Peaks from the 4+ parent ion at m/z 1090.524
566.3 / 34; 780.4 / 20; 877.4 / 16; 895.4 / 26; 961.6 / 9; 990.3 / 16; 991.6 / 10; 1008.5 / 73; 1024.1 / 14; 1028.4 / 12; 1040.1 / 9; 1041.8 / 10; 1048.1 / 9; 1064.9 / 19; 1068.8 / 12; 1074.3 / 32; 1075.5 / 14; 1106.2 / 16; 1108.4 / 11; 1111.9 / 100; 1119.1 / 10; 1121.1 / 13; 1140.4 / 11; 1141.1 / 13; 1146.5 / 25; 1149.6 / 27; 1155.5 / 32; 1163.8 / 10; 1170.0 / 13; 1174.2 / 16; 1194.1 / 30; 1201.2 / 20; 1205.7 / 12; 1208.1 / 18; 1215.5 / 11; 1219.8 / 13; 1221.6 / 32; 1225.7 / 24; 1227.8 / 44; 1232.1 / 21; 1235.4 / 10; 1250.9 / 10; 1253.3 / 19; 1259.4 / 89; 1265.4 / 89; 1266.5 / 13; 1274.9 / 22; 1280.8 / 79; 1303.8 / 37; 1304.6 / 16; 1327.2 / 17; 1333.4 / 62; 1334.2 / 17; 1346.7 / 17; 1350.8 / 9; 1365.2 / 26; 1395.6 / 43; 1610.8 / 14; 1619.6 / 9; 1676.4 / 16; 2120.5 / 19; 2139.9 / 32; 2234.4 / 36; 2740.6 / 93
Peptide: TFISAFANALINSQGINEGAKDDVRDMEETILDTLDEM(ox)R, probability 0.99
Monoisotopic mass: 4358.0682 Da | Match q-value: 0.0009 | Protein match: Major ampullate spidroin 3C variant 1 (MaSp3C1, A0A8X6USJ2) | Organism: Nephila pilipes | Observed mass: 4358.067 Da | Residues whose order the peaks leave open: T1-I3, S4-A5, F6-A7, N8-A9, N12-S13, Q14-T30
Explained peaks: {"566.3": "y4", "780.4": "y6", "877.4": "y7-H2O", "895.4": "y7", "990.3": "y8-H2O", "991.6": "y16++ or y8-NH3", "1008.5": "y8", "1074.3": "b21++ or b30-H2O+++", "1146.5": "y30+++", "1149.6": "b11", "1155.5": "b32+++", "1194.1": "b33+++", "1208.1": "y32+++", "1225.7": "y21-H2O++ or y33-H2O+++", "1227.8": "b34+++", "1265.4": "b35+++", "1280.8": "y34+++", "1303.8": "b36+++", "1333.4": "y36+++", "1346.7": "b37+++", "1350.8": "b13", "1395.6": "b38+++", "1610.8": "b30-H2O++", "1619.6": "b30++", "1676.4": "b31++", "2120.5": "y38-H2O++"}

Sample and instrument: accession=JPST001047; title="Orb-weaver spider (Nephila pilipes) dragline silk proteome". This one is from Nephila pilipes. Sample details: material: dragline silk. Cleaved with trypsin. The spectra were recorded on LTQ Orbitrap. Low-resolution MS/MS; allow 0.5 m/z on fragment masses.